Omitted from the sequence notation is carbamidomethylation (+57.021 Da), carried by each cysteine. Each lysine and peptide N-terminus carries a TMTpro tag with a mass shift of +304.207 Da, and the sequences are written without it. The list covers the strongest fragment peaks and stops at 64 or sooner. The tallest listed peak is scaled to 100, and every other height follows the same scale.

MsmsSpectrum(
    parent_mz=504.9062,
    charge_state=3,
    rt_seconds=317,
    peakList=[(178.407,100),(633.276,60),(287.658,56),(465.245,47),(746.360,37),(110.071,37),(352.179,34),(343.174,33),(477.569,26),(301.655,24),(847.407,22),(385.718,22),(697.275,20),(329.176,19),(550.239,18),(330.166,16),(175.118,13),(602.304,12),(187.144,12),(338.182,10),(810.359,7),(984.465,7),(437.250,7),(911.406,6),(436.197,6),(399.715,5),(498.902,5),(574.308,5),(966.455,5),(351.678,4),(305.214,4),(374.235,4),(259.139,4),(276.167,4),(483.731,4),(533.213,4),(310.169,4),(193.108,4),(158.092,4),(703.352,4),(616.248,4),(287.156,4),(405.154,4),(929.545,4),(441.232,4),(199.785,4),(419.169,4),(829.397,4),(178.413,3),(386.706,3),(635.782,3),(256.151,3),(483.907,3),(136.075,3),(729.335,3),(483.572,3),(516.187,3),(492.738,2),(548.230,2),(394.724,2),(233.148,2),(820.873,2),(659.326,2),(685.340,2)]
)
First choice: CHTIM(ox)NCTR - 0.99
Chemical formula: C53[13C]7H102N18[15N]2O19S3 | Theoretical neutral mass: 1511.6968 Da | Error: -0.0 ppm | Share of listed intensity explained: 56% | Protein: Succinate dehydrogenase [ubiquinone] iron-sulfur subunit, mitochondrial (SDHB, P21912) | Organism: Homo sapiens | Measured neutral mass: 1511.697 Da | Order not fixed by the main ion series: none
Matched peaks: {"imm(H)": 110.071, "y1-NH3": 158.092, "y1": 175.118, "y2-NH3": 259.139, "y2": 276.167, "b2²⁺": 301.655, "cleaved tag": 305.214, "b3-H2O²⁺": 343.174, "b3²⁺": 352.179, "b4-H2O²⁺": 399.715, "y3-NH3": 419.169, "y3": 436.197, "a1": 437.250, "b1": 465.245, "precursor-CH4SO³⁺": 483.572, "precursor-CH4SO³⁺+i": 483.907, "precursor-H2O³⁺": 498.902, "y4-NH3": 533.213, "y4": 550.239, "a2": 574.308, "b2": 602.304, "y5-CH4SO": 633.276, "b3-H2O": 685.340, "y5": 697.275, "b3": 703.352, "y6-CH4SO": 746.360, "y6": 810.359, "y7-CH4SO": 847.407, "y7": 911.406, "y8-CH4SO": 984.465}

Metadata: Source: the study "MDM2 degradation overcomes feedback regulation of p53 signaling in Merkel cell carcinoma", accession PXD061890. Sampled organism(s): Homo sapiens. Peptides were produced with trypsin as the protease. The mass spectrometer used was Orbitrap Fusion Lumos, with HCD as the fragmentation method.